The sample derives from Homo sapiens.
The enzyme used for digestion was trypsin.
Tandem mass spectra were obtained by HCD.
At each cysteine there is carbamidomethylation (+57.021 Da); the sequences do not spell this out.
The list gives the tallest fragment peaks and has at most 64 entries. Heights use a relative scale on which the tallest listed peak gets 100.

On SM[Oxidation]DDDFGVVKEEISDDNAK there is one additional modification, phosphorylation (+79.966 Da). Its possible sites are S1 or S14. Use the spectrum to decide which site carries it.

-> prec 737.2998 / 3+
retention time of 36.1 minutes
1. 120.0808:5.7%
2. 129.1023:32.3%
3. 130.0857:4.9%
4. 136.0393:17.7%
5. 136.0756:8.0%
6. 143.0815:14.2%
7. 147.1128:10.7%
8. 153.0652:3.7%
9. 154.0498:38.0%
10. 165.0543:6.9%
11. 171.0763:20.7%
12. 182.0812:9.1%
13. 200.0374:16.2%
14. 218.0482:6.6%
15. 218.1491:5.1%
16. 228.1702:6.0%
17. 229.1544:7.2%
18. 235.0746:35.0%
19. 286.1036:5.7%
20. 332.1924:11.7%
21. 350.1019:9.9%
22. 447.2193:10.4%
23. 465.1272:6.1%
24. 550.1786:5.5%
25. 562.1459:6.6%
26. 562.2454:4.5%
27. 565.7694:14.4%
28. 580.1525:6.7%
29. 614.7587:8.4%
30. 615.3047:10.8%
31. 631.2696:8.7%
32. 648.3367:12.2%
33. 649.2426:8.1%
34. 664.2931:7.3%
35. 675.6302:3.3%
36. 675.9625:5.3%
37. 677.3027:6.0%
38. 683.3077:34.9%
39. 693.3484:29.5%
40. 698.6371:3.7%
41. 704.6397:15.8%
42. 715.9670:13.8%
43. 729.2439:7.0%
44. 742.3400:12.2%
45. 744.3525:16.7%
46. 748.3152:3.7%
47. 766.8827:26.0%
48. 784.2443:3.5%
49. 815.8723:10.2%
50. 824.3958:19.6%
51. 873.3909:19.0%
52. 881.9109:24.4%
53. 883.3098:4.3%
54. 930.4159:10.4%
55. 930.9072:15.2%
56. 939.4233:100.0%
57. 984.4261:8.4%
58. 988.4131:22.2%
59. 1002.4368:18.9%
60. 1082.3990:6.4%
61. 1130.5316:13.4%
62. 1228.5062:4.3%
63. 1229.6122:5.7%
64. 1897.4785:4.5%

The modification is placed on S14, which gives SM[Oxidation]DDDFGVVKEEIS[Phospho]DDNAK. The evidence from b2+ at 235.0746, y16++ at 930.9072 and y17++ at 988.4131 fits S14 and not S1.

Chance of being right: 99%
Peak identities:
| m/z | ion |
|---|---|
| 120.0808 | F immonium |
| 129.1023 | y1-H2O+ |
| 130.0857 | y1-NH3+ |
| 147.1128 | y1+ |
| 171.0763 | b2-CH4SO+ |
| 218.1491 | y2+ |
| 228.1702 | int VK |
| 235.0746 | b2+ |
| 286.1036 | b3-CH4SO+ |
| 332.1924 | y3+ |
| 350.1019 | b3+ |
| 447.2193 | y4+ |
| 465.1272 | b4+ |
| 562.1459 | b5-H2O+ |
| 562.2454 | y5+ |
| 565.7694 | y10-H3PO4++ |
| 580.1525 | b5+ |
| 614.7587 | y10++ |
| 615.3047 | y11-H3PO4++ |
| 631.2696 | y6-H3PO4+ |
| 664.2931 | y11++ |
| 693.3484 | y13-H3PO4++ |
| 704.6397 | precursor-H3PO4+++ |
| 715.9670 | precursor-CH4SO+++ |
| 729.2439 | y6+ |
| 742.3400 | y13++ |
| 744.3525 | y7-H3PO4+ |
| 766.8827 | y14-H3PO4++ |
| 784.2443 | b7+ |
| 815.8723 | y14++ |
| 824.3958 | y15-H3PO4++ |
| 873.3909 | y15++ |
| 881.9109 | y16-H3PO4++ |
| 883.3098 | b8+ |
| 930.9072 | y16++ |
| 939.4233 | y17-H3PO4++ |
| 988.4131 | y17++ |
| 1002.4368 | y9-H3PO4+ |
| 1082.3990 | y9-H2O+ |
| 1130.5316 | y10-H3PO4+ |
| 1228.5062 | y10+ |
| 1229.6122 | y11-H3PO4+ |